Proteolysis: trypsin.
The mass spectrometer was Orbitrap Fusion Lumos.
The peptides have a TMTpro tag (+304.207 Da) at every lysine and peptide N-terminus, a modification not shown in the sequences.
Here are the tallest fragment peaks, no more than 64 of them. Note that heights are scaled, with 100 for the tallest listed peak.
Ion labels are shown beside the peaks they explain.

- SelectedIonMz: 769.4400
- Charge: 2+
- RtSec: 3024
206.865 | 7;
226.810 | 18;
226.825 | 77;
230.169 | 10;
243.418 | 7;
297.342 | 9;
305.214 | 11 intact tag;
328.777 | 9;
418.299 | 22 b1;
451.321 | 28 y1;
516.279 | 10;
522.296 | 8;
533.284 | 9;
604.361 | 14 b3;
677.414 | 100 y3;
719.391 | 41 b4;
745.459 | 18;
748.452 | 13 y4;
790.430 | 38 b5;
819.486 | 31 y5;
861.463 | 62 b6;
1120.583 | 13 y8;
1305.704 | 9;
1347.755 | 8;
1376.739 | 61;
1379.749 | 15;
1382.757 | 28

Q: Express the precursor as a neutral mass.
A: It comes to 1536.865 Da, via (m/z − 1.00728) × 2.

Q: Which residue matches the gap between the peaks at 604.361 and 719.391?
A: Taking the difference yields 115.030, in agreement with aspartate (D), residue mass 115.027.

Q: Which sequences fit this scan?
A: LGQ(deam)DAAPEK [high, 98%]

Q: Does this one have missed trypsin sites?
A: None present.

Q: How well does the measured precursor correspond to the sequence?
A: Using the theoretical m/z of 769.4395, one obtains an error of +0.6 ppm.

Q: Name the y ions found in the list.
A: y1, y3, y4, y5 and y8.